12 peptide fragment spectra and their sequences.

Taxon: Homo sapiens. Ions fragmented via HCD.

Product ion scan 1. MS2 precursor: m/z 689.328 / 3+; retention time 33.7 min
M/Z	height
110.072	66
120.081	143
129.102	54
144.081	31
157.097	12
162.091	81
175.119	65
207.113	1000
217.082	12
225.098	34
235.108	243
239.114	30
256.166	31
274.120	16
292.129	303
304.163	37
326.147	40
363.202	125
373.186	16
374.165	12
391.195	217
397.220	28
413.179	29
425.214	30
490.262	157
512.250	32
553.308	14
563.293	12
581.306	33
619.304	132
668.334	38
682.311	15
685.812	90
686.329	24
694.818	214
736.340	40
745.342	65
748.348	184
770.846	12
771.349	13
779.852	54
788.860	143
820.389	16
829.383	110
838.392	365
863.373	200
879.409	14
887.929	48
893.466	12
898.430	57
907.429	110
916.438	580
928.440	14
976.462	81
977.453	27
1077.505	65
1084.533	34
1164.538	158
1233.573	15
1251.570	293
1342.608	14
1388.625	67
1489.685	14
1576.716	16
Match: SFGVVSTHSSTLDEEVSER
Match probability: 99%
Annotated peaks:
| m/z | ion |
|---|---|
| 110.07 | imm(H) |
| 120.08 | imm(F) |
| 129.10 | GV-CO internal |
| 157.10 | GV internal |
| 175.12 | y1+ |
| 207.11 | a2+ |
| 217.08 | SE internal |
| 225.10 | HS internal |
| 235.11 | b2+ |
| 239.11 | TH internal |
| 256.17 | GVV internal |
| 274.12 | b3-H2O+ |
| 292.13 | b3+ |
| 304.16 | y2+ |
| 326.15 | STH internal |
| 363.20 | a4+ |
| 373.19 | b4-H2O+ |
| 374.17 | y3-NH3+ |
| 391.20 | b4+ |
| 413.18 | STHS internal |
| 425.21 | VSTH internal |
| 490.26 | b5+ |
| 619.30 | y5+ |
| 685.81 | y12-H2O++ |
| 694.82 | y12++ |
| 736.34 | y13-H2O++ |
| 745.34 | y13++ |
| 748.35 | y6+ |
| 779.85 | b15-H2O++ |
| 788.86 | b15++ |
| 829.38 | b16-H2O++ |
| 838.39 | b16++ |
| 863.37 | y7+ |
| 879.41 | y16-NH3++ |
| 887.93 | y16++ |
| 907.43 | y17-H2O++ |
| 916.44 | y17++ |
| 976.46 | y8+ |
| 1077.51 | y9+ |
| 1164.54 | y10+ |
| 1251.57 | y11+ |
| 1388.63 | y12+ |
| 1489.69 | y13+ |
| 1576.72 | b15+ |

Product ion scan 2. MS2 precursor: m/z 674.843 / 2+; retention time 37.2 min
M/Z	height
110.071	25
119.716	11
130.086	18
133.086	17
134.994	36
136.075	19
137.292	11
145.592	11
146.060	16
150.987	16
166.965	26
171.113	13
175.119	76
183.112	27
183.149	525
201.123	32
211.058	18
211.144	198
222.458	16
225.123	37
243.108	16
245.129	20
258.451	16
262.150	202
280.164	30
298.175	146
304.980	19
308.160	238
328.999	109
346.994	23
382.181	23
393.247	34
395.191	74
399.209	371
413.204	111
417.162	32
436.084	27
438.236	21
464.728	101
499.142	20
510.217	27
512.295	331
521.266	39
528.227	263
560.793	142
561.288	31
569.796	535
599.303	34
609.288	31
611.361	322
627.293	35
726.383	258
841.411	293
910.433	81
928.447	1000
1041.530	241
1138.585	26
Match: (-17.03)-QVPLSDDVIHSR
Match probability: 99%
Annotated peaks:
| m/z | ion |
|---|---|
| 110.07 | imm(H) |
| 175.12 | y1+ |
| 183.11 | a2+ |
| 183.15 | PL-CO internal |
| 201.12 | LS internal |
| 211.14 | PL internal |
| 262.15 | y2+ |
| 280.16 | a3+ |
| 298.18 | PLS internal |
| 308.16 | b3+ |
| 382.18 | y3-NH3+ |
| 399.21 | y3+ |
| 413.20 | PLSD internal |
| 417.16 | SDDV internal |
| 464.73 | y8++ |
| 512.30 | y4+ |
| 521.27 | y9++ |
| 528.23 | PLSDD internal |
| 560.79 | y10-H2O++ |
| 569.80 | y10++ |
| 611.36 | y5+ |
| 627.29 | PLSDDV internal |
| 726.38 | y6+ |
| 841.41 | y7+ |
| 910.43 | y8-H2O+ |
| 928.45 | y8+ |
| 1041.53 | y9+ |
| 1138.59 | y10+ |

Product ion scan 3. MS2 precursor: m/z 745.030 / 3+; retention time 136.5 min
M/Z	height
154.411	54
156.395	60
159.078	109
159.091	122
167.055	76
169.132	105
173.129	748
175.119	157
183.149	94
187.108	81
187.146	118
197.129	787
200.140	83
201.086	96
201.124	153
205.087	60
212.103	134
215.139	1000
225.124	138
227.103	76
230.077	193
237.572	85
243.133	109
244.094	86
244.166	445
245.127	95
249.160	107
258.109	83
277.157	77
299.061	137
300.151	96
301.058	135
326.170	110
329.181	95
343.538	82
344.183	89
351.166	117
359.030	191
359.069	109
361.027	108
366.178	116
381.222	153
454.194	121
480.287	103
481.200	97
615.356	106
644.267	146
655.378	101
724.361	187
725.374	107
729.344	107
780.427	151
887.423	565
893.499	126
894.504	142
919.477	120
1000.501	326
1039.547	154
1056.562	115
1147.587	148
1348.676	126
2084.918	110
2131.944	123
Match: EIGDGAELTAEFLYDEVHPK
Match probability: 90%
Annotated peaks:
| m/z | ion |
|---|---|
| 215.14 | a2+ |
| 225.12 | b2-H2O+ |
| 230.08 | GDG internal |
| 243.13 | b2+ |
| 244.09 | DGA internal |
| 244.17 | y2+ |
| 258.11 | GAE internal |
| 300.15 | b3+ |
| 326.17 | ELT-H2O internal |
| 344.18 | ELT internal |
| 366.18 | EVH internal |
| 381.22 | y3+ |
| 454.19 | b5-H2O+ |
| 480.29 | y4+ |
| 481.20 | DEVH internal |
| 724.36 | y6+ |
| 887.42 | y7+ |
| 1000.50 | y8+ |
| 1147.59 | y9+ |

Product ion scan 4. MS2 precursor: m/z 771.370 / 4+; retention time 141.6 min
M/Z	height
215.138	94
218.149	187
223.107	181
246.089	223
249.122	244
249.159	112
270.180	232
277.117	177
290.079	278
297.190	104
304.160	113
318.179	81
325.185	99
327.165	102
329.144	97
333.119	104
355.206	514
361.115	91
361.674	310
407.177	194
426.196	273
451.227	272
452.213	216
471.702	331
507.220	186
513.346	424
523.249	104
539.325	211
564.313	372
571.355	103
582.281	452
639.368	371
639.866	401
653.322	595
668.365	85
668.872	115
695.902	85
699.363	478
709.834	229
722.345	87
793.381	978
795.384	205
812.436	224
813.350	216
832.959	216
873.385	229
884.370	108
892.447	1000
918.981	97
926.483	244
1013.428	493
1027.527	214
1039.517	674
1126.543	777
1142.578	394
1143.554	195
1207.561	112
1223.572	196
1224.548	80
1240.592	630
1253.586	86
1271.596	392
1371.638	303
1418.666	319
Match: VM(+15.99)ALQEAC(+57.02)EAYLVGLFEDTNLC(+57.02)AIHAK
Match probability: 90%
Annotated peaks:
| m/z | ion |
|---|---|
| 218.15 | y2+ |
| 270.18 | LVG internal |
| 318.18 | GLF internal |
| 329.14 | QEA internal |
| 355.21 | y3+ |
| 361.12 | EAC(+57.02) internal |
| 539.33 | y5+ |
| 699.36 | y6+ |
| 709.83 | y12++ |
| 812.44 | y7+ |
| 892.45 | y16-NH3++ |
| 926.48 | y8+ |
| 1027.53 | y9+ |
| 1253.59 | y11-H2O+ |
| 1271.60 | y11+ |
| 1418.67 | y12+ |

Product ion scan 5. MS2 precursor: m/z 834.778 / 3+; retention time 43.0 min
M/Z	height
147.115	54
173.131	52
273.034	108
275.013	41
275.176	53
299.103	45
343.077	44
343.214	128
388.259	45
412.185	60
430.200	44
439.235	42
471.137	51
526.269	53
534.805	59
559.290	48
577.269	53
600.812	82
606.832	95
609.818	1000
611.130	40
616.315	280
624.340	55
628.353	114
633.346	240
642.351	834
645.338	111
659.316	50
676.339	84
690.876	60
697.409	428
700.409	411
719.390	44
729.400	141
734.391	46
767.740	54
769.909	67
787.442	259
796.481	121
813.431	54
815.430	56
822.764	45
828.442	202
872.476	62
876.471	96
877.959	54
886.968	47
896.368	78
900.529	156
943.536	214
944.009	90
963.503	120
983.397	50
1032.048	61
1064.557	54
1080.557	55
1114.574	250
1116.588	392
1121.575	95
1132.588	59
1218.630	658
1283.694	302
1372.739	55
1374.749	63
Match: SRRM(+15.99)VRAPVGSAPGTSFLGSEPAR
Match probability: 90%
Annotated peaks:
| m/z | ion |
|---|---|
| 343.21 | y3+ |
| 559.29 | y5+ |
| 600.81 | y12-H2O++ |
| 609.82 | y12++ |
| 616.32 | y6+ |
| 645.34 | y13++ |
| 729.40 | y7+ |
| 815.43 | y17++ |
| 876.47 | y8+ |
| 963.50 | y9+ |
| 1064.56 | y10+ |
| 1121.58 | y11+ |
| 1218.63 | y12+ |

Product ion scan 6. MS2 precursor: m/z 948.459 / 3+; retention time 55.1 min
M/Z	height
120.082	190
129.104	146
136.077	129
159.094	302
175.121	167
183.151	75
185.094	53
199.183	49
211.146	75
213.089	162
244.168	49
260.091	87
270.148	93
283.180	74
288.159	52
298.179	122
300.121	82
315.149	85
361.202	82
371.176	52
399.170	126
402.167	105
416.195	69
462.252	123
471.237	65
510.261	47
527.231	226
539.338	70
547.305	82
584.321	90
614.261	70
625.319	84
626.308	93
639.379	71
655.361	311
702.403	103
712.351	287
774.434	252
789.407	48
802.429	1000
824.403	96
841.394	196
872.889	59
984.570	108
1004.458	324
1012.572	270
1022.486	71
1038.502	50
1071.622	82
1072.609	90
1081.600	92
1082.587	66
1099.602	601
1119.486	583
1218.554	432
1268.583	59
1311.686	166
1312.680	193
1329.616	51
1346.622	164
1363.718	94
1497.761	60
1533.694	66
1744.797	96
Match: RGQELAFPLSPDWQVDYESYTWR
Match probability: 99%
Annotated peaks:
| m/z | ion |
|---|---|
| 120.08 | imm(F) |
| 136.08 | imm(Y) |
| 159.09 | imm(W) |
| 175.12 | y1+ |
| 183.15 | PL-CO internal |
| 185.09 | SP internal |
| 211.15 | PL internal |
| 213.09 | PD internal |
| 298.18 | PLS internal |
| 300.12 | SPD internal |
| 315.15 | WQ internal |
| 361.20 | y2+ |
| 399.17 | PDW internal |
| 462.25 | y3+ |
| 471.24 | b4+ |
| 510.26 | PLSPD internal |
| 527.23 | PDWQ internal |
| 584.32 | b5+ |
| 625.32 | y4+ |
| 655.36 | b6+ |
| 712.35 | y5+ |
| 774.43 | a7+ |
| 802.43 | b7+ |
| 841.39 | y6+ |
| 872.89 | y13++ |
| 984.57 | a9+ |
| 1004.46 | y7+ |
| 1012.57 | b9+ |
| 1081.60 | b10-H2O+ |
| 1099.60 | b10+ |
| 1119.49 | y8+ |
| 1218.55 | y9+ |
| 1311.69 | b12+ |
| 1312.68 | b12+ iso1 |
| 1346.62 | y10+ |
| 1497.76 | b13+ |

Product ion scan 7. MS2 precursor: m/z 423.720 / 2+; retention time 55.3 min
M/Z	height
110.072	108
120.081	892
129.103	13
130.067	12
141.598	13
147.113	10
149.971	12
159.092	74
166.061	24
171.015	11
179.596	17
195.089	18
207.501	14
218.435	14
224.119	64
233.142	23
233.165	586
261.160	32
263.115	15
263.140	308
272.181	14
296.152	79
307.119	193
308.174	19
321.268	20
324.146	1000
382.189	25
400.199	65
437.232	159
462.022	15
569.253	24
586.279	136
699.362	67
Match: FIWHPF
Match probability: 95%
Annotated peaks:
| m/z | ion |
|---|---|
| 110.07 | imm(H) |
| 120.08 | imm(F) |
| 159.09 | imm(W) |
| 233.17 | a2+ |
| 261.16 | b2+ |
| 263.14 | y2+ |
| 296.15 | WH-CO internal |
| 324.15 | WH internal |
| 382.19 | y3-H2O+ |
| 400.20 | y3+ |
| 437.23 | IWH internal |
| 586.28 | y4+ |
| 699.36 | y5+ |

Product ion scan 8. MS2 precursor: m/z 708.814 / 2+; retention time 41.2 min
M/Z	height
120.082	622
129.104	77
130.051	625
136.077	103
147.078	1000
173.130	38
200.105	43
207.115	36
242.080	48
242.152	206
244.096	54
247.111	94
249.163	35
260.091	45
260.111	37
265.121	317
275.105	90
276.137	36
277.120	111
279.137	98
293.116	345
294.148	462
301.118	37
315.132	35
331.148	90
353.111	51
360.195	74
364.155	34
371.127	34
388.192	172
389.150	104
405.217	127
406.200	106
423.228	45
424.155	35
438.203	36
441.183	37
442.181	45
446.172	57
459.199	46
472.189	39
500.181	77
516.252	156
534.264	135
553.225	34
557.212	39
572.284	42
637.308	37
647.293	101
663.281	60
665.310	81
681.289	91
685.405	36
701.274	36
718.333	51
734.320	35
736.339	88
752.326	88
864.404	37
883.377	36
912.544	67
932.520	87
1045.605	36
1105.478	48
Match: EYLQMAQN(+0.98)GSFQ
Match probability: 98%
Annotated peaks:
| m/z | ion |
|---|---|
| 120.08 | imm(F) |
| 130.05 | y1-NH3+ |
| 136.08 | imm(Y) |
| 147.08 | y1+ |
| 200.11 | AQ internal |
| 242.08 | N(+0.98)GS-H2O internal |
| 242.15 | LQ internal |
| 244.10 | QN(+0.98) internal |
| 260.09 | N(+0.98)GS internal |
| 260.11 | QM internal |
| 265.12 | a2+ |
| 275.11 | b2-H2O+ |
| 276.14 | y2-H2O+ |
| 277.12 | y2-NH3+ |
| 293.12 | b2+ |
| 294.15 | y2+ |
| 301.12 | QN(+0.98)G internal |
| 315.13 | AQN(+0.98) internal |
| 331.15 | QMA internal |
| 364.16 | y3-NH3+ |
| 388.19 | b3-H2O+ |
| 405.22 | YLQ internal |
| 406.20 | b3+ |
| 438.20 | y4+ |
| 446.17 | MAQN(+0.98) internal |
| 516.25 | b4-H2O+ |
| 534.26 | b4+ |
| 553.23 | y5+ |
| 637.31 | a5+ |
| 647.29 | b5-H2O+ |
| 663.28 | y6-H2O+ |
| 665.31 | b5+ |
| 681.29 | y6+ |
| 718.33 | b6-H2O+ |
| 734.32 | y7-H2O+ |
| 736.34 | b6+ |
| 752.33 | y7+ |
| 864.40 | b7+ |
| 883.38 | y8+ |
| 1105.48 | b10-H2O+ |

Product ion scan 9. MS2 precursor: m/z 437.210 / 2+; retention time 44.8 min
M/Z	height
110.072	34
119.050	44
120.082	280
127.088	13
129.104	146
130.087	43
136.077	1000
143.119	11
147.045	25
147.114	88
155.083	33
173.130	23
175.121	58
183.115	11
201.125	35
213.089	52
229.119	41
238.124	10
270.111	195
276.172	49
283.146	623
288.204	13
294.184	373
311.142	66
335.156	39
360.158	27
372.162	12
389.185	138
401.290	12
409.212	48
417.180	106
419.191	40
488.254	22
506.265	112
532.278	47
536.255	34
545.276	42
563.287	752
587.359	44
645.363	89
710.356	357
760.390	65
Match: YFGPDFK
Match probability: 90%
Annotated peaks:
| m/z | ion |
|---|---|
| 120.08 | imm(F) |
| 127.09 | GP-CO internal |
| 129.10 | y1-H2O+ |
| 130.09 | y1-NH3+ |
| 136.08 | imm(Y) |
| 147.11 | y1+ |
| 155.08 | GP internal |
| 213.09 | PD internal |
| 270.11 | GPD internal |
| 276.17 | y2-H2O+ |
| 283.15 | a2+ |
| 294.18 | y2+ |
| 311.14 | b2+ |
| 360.16 | PDF internal |
| 409.21 | y3+ |
| 417.18 | FGPD internal |
| 488.25 | y4-H2O+ |
| 506.27 | y4+ |
| 545.28 | y5-H2O+ |
| 563.29 | y5+ |
| 710.36 | y6+ |

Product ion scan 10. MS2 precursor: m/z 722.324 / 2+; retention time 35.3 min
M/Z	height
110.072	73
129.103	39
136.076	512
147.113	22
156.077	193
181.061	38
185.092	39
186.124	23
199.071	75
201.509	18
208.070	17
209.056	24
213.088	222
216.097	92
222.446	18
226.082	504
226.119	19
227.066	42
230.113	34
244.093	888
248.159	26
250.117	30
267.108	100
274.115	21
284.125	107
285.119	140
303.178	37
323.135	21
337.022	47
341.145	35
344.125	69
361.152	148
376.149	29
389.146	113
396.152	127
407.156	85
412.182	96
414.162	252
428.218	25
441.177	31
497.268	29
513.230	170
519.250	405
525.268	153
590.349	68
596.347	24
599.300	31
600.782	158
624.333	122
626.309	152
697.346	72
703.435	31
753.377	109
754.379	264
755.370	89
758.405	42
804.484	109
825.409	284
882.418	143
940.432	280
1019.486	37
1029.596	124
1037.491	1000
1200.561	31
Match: ENYPDAGALVEEH
Match probability: 99%
Annotated peaks:
| m/z | ion |
|---|---|
| 110.07 | imm(H) |
| 136.08 | imm(Y) |
| 156.08 | y1+ |
| 185.09 | PD-CO internal |
| 213.09 | PD internal |
| 216.10 | a2+ |
| 226.08 | b2-H2O+ |
| 227.07 | b2-NH3+ |
| 244.09 | b2+ |
| 267.11 | y2-H2O+ |
| 284.13 | PDA internal |
| 285.12 | y2+ |
| 341.15 | PDAG internal |
| 376.15 | YPD internal |
| 389.15 | b3-H2O+ |
| 396.15 | y3-H2O+ |
| 407.16 | b3+ |
| 412.18 | PDAGA internal |
| 414.16 | y3+ |
| 513.23 | y4+ |
| 519.25 | y10++ |
| 525.27 | PDAGAL internal |
| 600.78 | y11++ |
| 626.31 | y5+ |
| 697.35 | y6+ |
| 754.38 | y7+ |
| 825.41 | y8+ |
| 940.43 | y9+ |
| 1019.49 | y10-H2O+ |
| 1037.49 | y10+ |
| 1200.56 | y11+ |

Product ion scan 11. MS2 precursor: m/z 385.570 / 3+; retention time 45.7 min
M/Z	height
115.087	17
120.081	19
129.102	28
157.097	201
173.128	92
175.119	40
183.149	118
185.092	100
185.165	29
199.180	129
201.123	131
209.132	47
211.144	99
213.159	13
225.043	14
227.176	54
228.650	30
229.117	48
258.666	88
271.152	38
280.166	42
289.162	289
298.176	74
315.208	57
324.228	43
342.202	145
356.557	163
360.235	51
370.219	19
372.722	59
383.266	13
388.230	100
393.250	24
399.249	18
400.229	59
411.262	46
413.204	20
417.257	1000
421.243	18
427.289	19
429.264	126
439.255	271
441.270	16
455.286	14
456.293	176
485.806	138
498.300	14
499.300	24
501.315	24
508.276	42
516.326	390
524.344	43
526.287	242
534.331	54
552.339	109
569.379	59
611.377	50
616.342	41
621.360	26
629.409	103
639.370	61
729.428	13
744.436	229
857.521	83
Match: SPLLDIVGGRK
Match probability: 99%
Annotated peaks:
| m/z | ion |
|---|---|
| 129.10 | y1-H2O+ |
| 157.10 | a2+ |
| 183.15 | PL-CO internal |
| 185.09 | b2+ |
| 185.17 | IV-CO internal |
| 199.18 | LL-CO internal |
| 201.12 | LD-CO internal |
| 209.13 | y4++ |
| 211.14 | PL internal |
| 213.16 | IV internal |
| 227.18 | LL internal |
| 229.12 | LD internal |
| 258.67 | y5++ |
| 271.15 | GGR internal |
| 280.17 | b3-H2O+ |
| 298.18 | b3+ |
| 315.21 | y6++ |
| 324.23 | PLL internal |
| 342.20 | LLD internal |
| 356.56 | y10+++ |
| 360.24 | y3+ |
| 370.22 | VGGR internal |
| 372.72 | y7++ |
| 383.27 | a4+ |
| 393.25 | b4-H2O+ |
| 399.25 | y4-H2O+ |
| 400.23 | y4-NH3+ |
| 411.26 | b4+ |
| 417.26 | y4+ |
| 429.26 | y8++ |
| 439.26 | PLLD internal |
| 441.27 | LDIV internal |
| 455.29 | LLDI internal |
| 485.81 | y9++ |
| 499.30 | y5-NH3+ |
| 508.28 | b5-H2O+ |
| 516.33 | y5+ |
| 526.29 | b5+ |
| 534.33 | y10++ |
| 552.34 | PLLDI internal |
| 611.38 | a6+ |
| 621.36 | b6-H2O+ |
| 629.41 | y6+ |
| 639.37 | b6+ |
| 744.44 | y7+ |
| 857.52 | y8+ |

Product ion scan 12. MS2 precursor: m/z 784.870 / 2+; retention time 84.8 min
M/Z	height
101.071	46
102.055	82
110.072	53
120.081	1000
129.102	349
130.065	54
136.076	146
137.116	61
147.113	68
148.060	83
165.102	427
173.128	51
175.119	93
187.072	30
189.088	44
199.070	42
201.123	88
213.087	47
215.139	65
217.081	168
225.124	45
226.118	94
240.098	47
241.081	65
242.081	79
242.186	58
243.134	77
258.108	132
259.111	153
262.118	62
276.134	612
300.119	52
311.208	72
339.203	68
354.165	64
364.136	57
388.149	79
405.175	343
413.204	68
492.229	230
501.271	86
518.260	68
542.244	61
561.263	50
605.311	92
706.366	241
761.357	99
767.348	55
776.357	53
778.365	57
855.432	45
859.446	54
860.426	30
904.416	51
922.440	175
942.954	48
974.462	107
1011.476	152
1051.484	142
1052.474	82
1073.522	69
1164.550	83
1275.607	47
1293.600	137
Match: FQELESETLKSEE
Match probability: 99%
Annotated peaks:
| m/z | ion |
|---|---|
| 101.07 | imm(Q) |
| 102.06 | imm(E) |
| 120.08 | imm(F) |
| 148.06 | y1+ |
| 189.09 | ES-CO internal |
| 199.07 | ES-H2O internal |
| 215.14 | TL internal |
| 217.08 | ES internal |
| 225.12 | EL-H2O internal |
| 240.10 | QE-H2O internal |
| 242.19 | LK internal |
| 243.13 | EL internal |
| 258.11 | QE internal |
| 259.11 | b2-NH3+ |
| 276.13 | b2+ |
| 364.14 | y3+ |
| 388.15 | b3-NH3+ |
| 405.18 | b3+ |
| 492.23 | y4+ |
| 518.26 | b4+ |
| 605.31 | y5+ |
| 706.37 | y6+ |
| 776.36 | prec-NH3++ |
| 904.42 | y8-H2O+ |
| 922.44 | y8+ |
| 1051.48 | y9+ |
| 1164.55 | y10+ |
| 1275.61 | b11-NH3+ |
| 1293.60 | y11+ |